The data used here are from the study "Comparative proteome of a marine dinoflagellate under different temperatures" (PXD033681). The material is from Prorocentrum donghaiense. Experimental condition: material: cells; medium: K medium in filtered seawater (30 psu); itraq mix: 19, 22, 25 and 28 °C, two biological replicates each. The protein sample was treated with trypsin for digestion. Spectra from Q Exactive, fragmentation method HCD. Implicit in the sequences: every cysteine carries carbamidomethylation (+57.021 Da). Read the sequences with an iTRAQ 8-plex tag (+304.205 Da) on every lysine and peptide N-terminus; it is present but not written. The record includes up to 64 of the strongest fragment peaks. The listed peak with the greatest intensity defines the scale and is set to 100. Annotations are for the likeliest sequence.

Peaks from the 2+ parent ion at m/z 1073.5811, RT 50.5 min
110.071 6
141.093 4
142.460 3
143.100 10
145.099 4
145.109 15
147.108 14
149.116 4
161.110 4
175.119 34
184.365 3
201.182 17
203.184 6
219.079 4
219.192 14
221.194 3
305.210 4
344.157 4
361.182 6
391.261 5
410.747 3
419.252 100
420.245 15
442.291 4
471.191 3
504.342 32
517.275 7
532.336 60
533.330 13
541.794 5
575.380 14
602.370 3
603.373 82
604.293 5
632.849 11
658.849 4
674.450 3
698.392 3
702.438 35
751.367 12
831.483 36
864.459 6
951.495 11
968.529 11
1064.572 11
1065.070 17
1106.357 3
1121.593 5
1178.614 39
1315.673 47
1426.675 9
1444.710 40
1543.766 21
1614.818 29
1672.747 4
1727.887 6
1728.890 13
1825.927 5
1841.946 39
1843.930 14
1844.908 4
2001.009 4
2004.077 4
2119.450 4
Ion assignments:
b1: 419.252
b3: 603.373
b2: 532.336
y13: 1315.673
y14: 1444.710
y12: 1178.614
b5: 831.483
b4: 702.438
y1: 175.119
a2: 504.342
y16: 1614.818
y15: 1543.766
parent-NH3^2: 1065.070
a3: 575.380
y17 isotope: 1728.890
y7: 751.367
b10-H2O^2: 632.849
b6: 968.529
y10: 1064.572
y9: 951.495
y14-H2O: 1426.675
y5: 517.275
y17: 1727.887
y8: 864.459
y3: 361.182
immonium H: 110.071
a1: 391.261
y11: 1121.593
y6: 604.293
y3-NH3: 344.157
tag ion: 305.210
a4: 674.450
b11^2: 698.392
Ranked matches:
1. NLAVEHGGLSLFSGVGER - confident
Mods: only the fixed ones | Chemical formula: C87[13C]7H152N27[15N]O29 | Calculated mass: 2145.1485 Da | Backbone bonds with an ion: 15 of 17 | From protein: H(+)-transporting two-sector ATPase (atpB, A8CCZ5) | Residues: 8-25 | Precursor neutral mass: 2145.148 Da